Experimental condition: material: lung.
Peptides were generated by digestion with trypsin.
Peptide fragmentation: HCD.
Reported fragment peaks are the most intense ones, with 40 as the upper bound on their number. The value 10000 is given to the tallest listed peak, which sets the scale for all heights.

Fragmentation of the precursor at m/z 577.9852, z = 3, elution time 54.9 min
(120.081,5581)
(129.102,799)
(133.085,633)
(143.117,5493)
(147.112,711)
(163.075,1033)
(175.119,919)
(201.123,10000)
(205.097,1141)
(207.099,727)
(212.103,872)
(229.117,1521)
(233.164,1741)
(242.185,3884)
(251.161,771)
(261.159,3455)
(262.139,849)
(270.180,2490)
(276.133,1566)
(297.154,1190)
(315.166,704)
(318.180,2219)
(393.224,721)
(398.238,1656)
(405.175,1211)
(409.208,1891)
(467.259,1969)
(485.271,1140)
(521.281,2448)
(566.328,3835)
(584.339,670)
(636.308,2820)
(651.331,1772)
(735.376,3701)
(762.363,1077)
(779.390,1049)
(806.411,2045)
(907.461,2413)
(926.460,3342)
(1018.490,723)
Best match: [Carbamidomethyl]-IVQSVIQTAVDQFAR
Estimated probability: 0.75
Competing matches: something unlisted, probability 0.25
Measured neutral mass: 1730.934 Da
Peak assignments: 120.081 -> imm. F; 143.117 -> a1; 175.119 -> y1; 242.185 -> a2; 270.180 -> b2; 276.133 -> internal QF; 297.154 -> internal VQS-H2O; 315.166 -> internal VQS; 393.224 -> y3; 398.238 -> b3; 467.259 -> b4-H2O; 485.271 -> b4; 521.281 -> y4; 566.328 -> b5-H2O; 584.339 -> b5; 636.308 -> y5; 735.376 -> y6; 806.411 -> y7; 907.461 -> y8; 1018.490 -> y9-NH3